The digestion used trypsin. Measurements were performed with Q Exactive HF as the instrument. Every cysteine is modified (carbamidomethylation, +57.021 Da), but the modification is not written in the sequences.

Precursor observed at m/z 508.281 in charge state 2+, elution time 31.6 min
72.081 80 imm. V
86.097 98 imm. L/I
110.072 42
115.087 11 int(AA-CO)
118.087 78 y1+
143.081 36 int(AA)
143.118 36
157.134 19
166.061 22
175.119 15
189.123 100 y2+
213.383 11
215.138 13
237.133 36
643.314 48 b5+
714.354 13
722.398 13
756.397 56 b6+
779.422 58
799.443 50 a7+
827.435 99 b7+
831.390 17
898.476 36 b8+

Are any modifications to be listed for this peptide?
No modification to report.

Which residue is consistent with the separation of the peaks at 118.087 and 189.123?
Gap 71.036: alanine (A), residue mass 71.037.

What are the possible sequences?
{"TRQQELAAV": "99%"}

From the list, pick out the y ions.
y1 and y2.

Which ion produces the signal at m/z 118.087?
The signal at m/z 118.087 corresponds to y1+, namely the last residue (V), charge 1+.

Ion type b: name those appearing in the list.
b5, b6, b7 and b8.